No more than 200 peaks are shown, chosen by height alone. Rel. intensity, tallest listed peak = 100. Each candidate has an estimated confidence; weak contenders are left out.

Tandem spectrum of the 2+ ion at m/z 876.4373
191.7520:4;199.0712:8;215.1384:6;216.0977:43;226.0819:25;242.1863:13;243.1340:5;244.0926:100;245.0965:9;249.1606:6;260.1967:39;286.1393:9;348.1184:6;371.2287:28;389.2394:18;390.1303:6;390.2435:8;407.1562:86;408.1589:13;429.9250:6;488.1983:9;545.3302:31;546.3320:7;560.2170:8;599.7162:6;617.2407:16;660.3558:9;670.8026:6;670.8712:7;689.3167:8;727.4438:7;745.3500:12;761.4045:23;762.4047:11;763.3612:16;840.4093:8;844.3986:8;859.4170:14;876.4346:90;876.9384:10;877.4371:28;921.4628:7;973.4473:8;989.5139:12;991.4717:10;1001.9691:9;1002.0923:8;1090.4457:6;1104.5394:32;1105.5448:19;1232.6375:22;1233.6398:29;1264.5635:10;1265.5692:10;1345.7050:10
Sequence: NEYLKDLDTDGVEIK [0.99]
Calculated monoisotopic mass: 1750.8625 Da
Matched intensity: 80%
Backbone bonds with an ion: 11 of 14
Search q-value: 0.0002
Organism: Chlorobaculum tepidum
Stretches of unproven order: N1-E2, L7-D8, I14-K15
Annotated peaks:
215.1384 internal-EI-28
216.0977 a2
226.0819 b2-18
242.1863 y2-18
243.1340 internal-EI
244.0926 b2
245.0965 b2 13C
260.1967 y2
286.1393 internal-GVE
371.2287 y3-18
389.2394 y3
390.1303 b3-17
390.2435 y3 13C
407.1562 b3
408.1589 b3 13C
545.3302 y5
546.3320 y5 13C
660.3558 y6
745.3500 b6-18
761.4045 y7
762.4047 y7 13C
763.3612 b6
859.4170 b7-17
876.4346 precursor(2+)
876.9384 precursor(2+) 13C
989.5139 y9
991.4717 b8
1104.5394 y10
1105.5448 y10 13C
1232.6375 y11
1233.6398 y11 13C
1264.5635 b11
1265.5692 b11 13C

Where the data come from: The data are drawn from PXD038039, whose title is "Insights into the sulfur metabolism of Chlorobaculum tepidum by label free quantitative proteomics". Organism of origin: Chlorobaculum tepidum TLS. Sample details: material: whole cell lysate; time: 40 hours post incubation. Digestion of the proteins employed trypsin. Spectra were acquired by HCD fragmentation.